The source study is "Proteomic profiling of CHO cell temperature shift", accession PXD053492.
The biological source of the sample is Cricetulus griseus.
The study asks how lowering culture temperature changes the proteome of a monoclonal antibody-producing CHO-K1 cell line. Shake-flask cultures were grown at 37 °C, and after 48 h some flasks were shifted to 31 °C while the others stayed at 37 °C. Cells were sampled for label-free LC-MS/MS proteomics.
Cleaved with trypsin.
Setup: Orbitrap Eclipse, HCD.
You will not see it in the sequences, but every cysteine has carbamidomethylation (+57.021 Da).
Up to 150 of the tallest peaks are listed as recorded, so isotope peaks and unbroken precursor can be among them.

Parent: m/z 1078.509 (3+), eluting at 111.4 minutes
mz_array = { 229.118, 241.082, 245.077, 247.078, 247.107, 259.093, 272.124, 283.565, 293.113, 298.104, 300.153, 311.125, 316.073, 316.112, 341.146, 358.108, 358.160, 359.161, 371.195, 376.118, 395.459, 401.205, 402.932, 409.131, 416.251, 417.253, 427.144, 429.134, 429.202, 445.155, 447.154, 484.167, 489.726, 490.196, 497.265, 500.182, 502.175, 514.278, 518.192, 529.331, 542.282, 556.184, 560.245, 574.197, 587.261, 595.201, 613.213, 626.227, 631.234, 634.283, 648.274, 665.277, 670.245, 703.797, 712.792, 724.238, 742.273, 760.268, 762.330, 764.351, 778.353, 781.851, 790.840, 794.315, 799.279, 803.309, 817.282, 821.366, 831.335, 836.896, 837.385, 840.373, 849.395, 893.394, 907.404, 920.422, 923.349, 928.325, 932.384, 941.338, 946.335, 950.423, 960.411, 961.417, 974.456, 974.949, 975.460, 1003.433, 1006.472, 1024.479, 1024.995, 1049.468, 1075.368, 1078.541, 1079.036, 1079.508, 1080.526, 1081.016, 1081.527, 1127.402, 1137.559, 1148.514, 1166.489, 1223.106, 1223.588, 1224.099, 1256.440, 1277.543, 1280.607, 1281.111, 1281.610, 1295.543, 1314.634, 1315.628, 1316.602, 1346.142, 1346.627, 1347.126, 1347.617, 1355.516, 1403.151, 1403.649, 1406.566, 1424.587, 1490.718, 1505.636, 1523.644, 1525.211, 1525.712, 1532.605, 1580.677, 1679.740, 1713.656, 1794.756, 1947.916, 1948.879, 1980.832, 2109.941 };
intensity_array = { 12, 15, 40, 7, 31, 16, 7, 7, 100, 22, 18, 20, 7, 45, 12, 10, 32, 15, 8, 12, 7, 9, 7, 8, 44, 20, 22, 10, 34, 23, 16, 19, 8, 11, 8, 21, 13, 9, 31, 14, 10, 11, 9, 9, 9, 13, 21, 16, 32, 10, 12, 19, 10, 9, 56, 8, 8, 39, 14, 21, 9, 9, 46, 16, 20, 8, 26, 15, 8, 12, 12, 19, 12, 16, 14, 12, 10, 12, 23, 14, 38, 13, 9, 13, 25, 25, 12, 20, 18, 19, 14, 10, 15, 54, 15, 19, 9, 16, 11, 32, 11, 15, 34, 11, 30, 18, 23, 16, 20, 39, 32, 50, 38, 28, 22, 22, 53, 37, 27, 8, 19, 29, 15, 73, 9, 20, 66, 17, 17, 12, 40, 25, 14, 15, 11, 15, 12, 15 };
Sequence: ALDELMDGDIIVFQ[Deamidated]KDDPENDNSELPTAK
Assignment confidence: 0.80
Precursor neutral mass: 3232.505 Da
Explained peaks: b3 (300.153); a4 (401.205); y4 (416.251); y4 isotope (417.253); b4 (429.202); y5 (529.331); b5 (542.282); y15++ (836.896); b9 (960.411); y18++ (1024.479); y19++ (1081.016); y19++ isotope (1081.527); y20++ (1137.559); y22++ (1223.588); y22++ isotope (1224.099); y23++ (1281.111); y23++ isotope (1281.610); y12 (1314.634); y12 isotope (1315.628); y24++ (1346.627); y24++ isotope (1347.126); y24++ 2nd isotope (1347.617); y25++ (1403.151); y25++ isotope (1403.649); y27++ (1525.211); y27++ isotope (1525.712); y17 (1948.879)